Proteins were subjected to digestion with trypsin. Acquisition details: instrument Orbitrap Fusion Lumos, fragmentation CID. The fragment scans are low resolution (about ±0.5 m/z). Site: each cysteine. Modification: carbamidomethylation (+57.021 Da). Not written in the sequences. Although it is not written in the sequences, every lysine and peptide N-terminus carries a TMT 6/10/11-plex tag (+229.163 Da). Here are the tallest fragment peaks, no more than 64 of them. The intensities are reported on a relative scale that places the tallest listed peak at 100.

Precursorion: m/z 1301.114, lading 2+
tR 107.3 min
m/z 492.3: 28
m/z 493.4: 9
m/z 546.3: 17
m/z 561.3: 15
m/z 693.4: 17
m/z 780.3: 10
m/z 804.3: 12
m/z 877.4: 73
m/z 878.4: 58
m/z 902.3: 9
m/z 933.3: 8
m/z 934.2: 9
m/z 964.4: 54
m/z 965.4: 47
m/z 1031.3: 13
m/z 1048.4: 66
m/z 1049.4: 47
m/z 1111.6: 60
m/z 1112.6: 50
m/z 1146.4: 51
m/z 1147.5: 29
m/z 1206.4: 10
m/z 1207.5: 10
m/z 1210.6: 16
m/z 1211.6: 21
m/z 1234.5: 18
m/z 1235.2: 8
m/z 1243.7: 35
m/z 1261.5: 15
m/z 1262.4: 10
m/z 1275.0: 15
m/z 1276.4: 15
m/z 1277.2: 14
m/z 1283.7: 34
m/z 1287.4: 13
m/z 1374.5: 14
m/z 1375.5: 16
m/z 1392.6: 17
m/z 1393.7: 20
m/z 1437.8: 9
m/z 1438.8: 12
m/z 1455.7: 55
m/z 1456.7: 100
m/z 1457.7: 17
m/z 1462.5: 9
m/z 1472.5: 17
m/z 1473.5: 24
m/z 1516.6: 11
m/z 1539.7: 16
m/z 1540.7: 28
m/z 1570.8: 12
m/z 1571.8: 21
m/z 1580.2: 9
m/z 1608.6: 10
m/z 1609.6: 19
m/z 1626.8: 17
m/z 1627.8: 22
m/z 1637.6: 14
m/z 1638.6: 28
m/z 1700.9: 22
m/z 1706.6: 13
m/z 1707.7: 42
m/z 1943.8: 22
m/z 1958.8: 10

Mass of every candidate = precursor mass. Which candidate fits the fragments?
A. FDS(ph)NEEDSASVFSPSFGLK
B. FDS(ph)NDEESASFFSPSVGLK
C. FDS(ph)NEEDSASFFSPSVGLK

Result: A, FDS(ph)NEEDSASVFSPSFGLK. b and y ions that find a matching peak: 14 for A, 6 for B and 9 for C.

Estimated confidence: high
Fragment ions:
b(2) 492.3
b(2)+i 493.4
y(3) 546.3
b(3)-H3PO4 561.3
y(4) 693.4
y(5) 780.3
b(5)-H3PO4 804.3
y(6) 877.4
b(5) 902.3
b(6)-H3PO4 933.3
y(7) 964.4
b(6) 1031.3
b(7)-H3PO4 1048.4
b(7)-H3PO4+i 1049.4
y(8) 1111.6
y(8)+i 1112.6
b(7) 1146.4
b(7)+i 1147.5
b(9)-H3PO4 1206.4
y(9) 1210.6
a(9) 1276.4
b(9)-NH3 1287.4
b(10)-NH3 1374.5
b(11)-H3PO4 1392.6
y(12)-H2O 1437.8
y(12)-NH3 1438.8
y(12) 1455.7
a(11) 1462.5
b(11)-H2O 1472.5
b(11)-NH3 1473.5
b(12)-H3PO4 1539.7
y(13) 1570.8
a(12) 1609.6
b(13)-H3PO4 1626.8
b(12) 1637.6
b(13)-H2O 1706.6